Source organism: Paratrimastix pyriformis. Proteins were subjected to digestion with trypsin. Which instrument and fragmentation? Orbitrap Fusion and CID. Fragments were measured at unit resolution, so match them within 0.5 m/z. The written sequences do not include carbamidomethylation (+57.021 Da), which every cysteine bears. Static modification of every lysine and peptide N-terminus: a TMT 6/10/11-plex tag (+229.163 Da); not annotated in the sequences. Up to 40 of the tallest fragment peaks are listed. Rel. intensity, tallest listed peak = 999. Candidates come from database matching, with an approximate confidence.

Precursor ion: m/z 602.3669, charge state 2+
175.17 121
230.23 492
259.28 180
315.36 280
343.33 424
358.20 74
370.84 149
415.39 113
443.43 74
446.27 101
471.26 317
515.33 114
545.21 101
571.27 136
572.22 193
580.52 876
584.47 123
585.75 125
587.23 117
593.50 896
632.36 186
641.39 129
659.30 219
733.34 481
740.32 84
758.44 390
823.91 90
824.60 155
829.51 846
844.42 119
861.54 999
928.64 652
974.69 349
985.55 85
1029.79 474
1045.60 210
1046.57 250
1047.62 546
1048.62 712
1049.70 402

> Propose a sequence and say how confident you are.
LQTSVAVTR
Posterior probability: 0.99

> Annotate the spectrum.
861.54 is y8, 593.50 is prec-H2O 2+, 829.51 is b6, 928.64 is b7, 733.34 is y7, 1029.79 is b8, 343.33 is b1, 758.44 is b5, 471.26 is b2, 315.36 is a1, 659.30 is b4, 572.22 is b3, 632.36 is y6, 641.39 is b4-H2O, 175.17 is y1, 844.42 is y8-NH3, 545.21 is y5, 446.27 is y4, 740.32 is b5-H2O, 443.43 is a2

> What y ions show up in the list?
y1, y4, y5, y6, y7 and y8.

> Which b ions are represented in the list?
b1, b2, b3, b4, b5, b6, b7 and b8.

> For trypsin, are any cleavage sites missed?
Count: 0.

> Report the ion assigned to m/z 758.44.
m/z 758.44 is due to b5, that is, the first 5 residues (LQTSV), charge 1+.